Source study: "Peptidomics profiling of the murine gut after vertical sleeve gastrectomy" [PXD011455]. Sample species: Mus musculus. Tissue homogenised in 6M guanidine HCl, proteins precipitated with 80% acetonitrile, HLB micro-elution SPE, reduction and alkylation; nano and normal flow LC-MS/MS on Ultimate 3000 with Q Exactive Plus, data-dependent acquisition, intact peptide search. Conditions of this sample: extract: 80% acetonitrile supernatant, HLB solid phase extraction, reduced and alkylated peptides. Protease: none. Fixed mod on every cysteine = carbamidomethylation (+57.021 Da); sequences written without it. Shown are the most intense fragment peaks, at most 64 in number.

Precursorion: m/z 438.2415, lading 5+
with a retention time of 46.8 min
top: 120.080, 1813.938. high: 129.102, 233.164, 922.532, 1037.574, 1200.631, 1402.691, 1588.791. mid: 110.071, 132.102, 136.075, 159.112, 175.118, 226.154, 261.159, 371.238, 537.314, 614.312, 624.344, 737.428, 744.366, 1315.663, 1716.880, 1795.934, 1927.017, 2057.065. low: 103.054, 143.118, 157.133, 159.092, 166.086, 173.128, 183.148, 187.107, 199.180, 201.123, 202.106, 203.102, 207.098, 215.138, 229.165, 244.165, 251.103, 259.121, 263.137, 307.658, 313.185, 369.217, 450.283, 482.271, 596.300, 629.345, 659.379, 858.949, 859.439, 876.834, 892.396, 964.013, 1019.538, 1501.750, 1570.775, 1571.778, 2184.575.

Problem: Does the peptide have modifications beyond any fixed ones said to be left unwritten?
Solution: No modifications to list.

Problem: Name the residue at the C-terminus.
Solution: Arginine, i.e. R.

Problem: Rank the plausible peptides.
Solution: LFLPKSVSDYDGKLSSFKR
Assignment confidence: confident

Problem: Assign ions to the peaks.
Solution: 120.08 is imm. F | 136.08 is imm. Y | 159.11 is int SV-CO | 173.13 is int LS-CO | 175.12 is y1 | 187.11 is int SV | 201.12 is int LS | 226.15 is int PK | 233.16 is a2 | 261.16 is b2 | 313.19 is int PKS | 369.22 is y6 2+ | 450.28 is y3 | 537.31 is y4 | 614.31 is int PKSVSD | 624.34 is y5 | 737.43 is y6 | 858.95 is y15 2+ | 922.53 is y8 | 964.01 is y17 2+ | 1037.57 is y9 | 1200.63 is y10 | 1315.66 is y11 | 1402.69 is y12 | 1501.75 is y13 | 1570.78 is y14-H2O | 1571.78 is y14-NH3 | 1588.79 is y14 | 1716.88 is y15 | 1795.93 is y16-H2O | 1813.94 is y16 | 1927.02 is y17 | 2057.07 is y18-NH3

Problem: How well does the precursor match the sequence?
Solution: The calculated value is m/z 438.2420, and the resulting error is -1.1 ppm.